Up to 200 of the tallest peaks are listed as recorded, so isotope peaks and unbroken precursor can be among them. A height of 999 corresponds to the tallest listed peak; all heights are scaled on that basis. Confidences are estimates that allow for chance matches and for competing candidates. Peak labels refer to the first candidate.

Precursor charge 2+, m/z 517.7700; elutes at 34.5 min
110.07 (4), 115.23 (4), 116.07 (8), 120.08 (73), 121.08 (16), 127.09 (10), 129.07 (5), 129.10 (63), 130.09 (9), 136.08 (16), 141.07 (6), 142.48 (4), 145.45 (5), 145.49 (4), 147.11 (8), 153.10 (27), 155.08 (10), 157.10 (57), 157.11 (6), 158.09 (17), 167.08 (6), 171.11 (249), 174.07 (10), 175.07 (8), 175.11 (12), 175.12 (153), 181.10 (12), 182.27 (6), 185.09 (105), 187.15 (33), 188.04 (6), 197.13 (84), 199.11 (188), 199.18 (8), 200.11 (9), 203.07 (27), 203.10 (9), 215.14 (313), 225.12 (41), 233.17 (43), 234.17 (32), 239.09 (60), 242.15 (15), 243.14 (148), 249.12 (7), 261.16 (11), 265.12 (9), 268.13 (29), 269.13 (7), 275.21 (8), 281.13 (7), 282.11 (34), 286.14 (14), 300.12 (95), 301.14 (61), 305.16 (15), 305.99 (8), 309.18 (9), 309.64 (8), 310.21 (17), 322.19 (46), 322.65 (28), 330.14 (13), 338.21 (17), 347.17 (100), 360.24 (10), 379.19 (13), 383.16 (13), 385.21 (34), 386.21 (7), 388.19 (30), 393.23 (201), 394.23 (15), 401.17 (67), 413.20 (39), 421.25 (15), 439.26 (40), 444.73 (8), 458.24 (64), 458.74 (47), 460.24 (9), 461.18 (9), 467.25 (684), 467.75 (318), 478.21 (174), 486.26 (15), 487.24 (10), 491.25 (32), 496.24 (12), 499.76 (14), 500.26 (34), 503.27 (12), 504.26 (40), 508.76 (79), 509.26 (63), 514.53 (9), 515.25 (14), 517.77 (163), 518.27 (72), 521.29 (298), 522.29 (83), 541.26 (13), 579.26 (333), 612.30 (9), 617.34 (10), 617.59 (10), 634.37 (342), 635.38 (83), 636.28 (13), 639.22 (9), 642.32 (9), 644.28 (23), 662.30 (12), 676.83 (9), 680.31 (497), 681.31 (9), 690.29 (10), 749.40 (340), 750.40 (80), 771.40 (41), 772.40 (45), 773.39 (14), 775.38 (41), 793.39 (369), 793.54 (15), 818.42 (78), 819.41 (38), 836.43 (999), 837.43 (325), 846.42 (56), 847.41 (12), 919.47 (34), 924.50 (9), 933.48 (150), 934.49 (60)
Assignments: 175.12 y1 +R, 322.19 y2 +F, 393.23 y3 +A, 521.29 y4 +Q, 634.37 y5 +L, 749.40 y6 +D, 836.43 y7 +S, 933.48 y8 +P, 467.25 y8++, 199.11 b2 +TP, 286.14 b3 +S, 401.17 b4 +D, 157.11 y1-H2O, 158.09 y1-NH3, 305.16 y2-NH3, 503.27 y4-H2O, 504.26 y4-NH3, 617.34 y5-NH3, 309.18 y5-NH3++, 818.42 y7-H2O, 819.41 y7-NH3, 458.24 y8-H2O++, 458.74 y8-NH3++, 181.10 b2-H2O, 268.13 b3-H2O, 383.16 b4-H2O, 496.24 b5-H2O, 171.11 a2, 508.76 precursor-H2O++, 517.77 precursor++, 157.10 int PS-CO, 167.08 int PS-H2O, 175.07 int SD-CO, 185.09 int PS, 203.07 int SD, 242.15 int LQ, 282.11 int PSD-H2O, 300.12 int PSD, 413.20 int PSDL, 541.26 int PSDLQ, 612.30 int PSDLQA, 120.08 imm(F), 121.08 imm(F) 13C, 200.11 b2 13C, 394.23 y3 13C, 467.75 y8++ 13C, 509.26 precursor-H2O++ 13C, 518.27 precursor++ 13C, 522.29 y4 13C, 635.38 y5 13C, 750.40 y6 13C, 837.43 y7 13C, 934.49 y8 13C
Sequence: TPSDLQAFR, 99%
Modified residues: none | Monoisotopic mass: 1033.5193 Da | Share of listed intensity explained: 64% | Cleavages seen: 8 of 8 | From protein: TOX high mobility group box family member 2 (TOX2, Q96NM4) | Position in protein: 339-347 | Measured neutral mass: 1033.525 Da

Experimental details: Sample species: Homo sapiens. Fragmentation was carried out by HCD.